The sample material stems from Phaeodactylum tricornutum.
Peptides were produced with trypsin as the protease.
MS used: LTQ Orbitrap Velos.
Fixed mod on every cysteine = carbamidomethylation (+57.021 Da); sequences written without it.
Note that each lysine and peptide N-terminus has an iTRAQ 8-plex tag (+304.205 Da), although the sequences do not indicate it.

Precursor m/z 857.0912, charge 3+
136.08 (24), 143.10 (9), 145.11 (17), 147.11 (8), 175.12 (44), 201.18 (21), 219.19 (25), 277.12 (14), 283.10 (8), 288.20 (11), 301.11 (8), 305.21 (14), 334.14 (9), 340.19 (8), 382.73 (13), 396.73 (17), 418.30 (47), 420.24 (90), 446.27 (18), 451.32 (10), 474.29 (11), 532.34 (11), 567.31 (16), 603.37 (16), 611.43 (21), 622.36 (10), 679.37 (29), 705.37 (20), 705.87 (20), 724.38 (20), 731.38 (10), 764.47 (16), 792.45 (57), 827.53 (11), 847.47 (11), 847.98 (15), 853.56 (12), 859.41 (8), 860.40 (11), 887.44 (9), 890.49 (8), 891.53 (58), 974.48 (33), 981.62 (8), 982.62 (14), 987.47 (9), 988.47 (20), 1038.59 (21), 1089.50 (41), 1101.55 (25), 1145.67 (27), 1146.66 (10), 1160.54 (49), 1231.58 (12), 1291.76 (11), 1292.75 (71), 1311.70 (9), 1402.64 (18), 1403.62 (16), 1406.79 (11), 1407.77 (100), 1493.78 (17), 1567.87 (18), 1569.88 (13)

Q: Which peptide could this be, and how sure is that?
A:
1. IGM[Oxidation]GIVFEGNAADSYSYWLR, 0.99

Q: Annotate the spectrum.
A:
891.53 b6
792.45 b5
1160.54 y9
418.30 b1
175.12 y1
1089.50 y8
974.48 y7
679.37 b4
136.08 imm Y
1038.59 b7
724.38 y5
1402.64 y12
305.21 intact tag
1231.58 y10
827.53 b6-64
288.20 y2
474.29 y3
622.36 b3
334.14 internal FEG
887.44 y6
283.10 internal EGN-18
301.11 internal EGN

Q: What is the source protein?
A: Uncharacterized protein (PTTT1_LOCUS16749, A0A8J9STN8), residues 183 to 202.

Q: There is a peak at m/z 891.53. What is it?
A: m/z 891.53 = b6; the first 6 residues (IGMGIV), charge 1+.

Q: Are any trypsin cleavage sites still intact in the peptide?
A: No site was missed.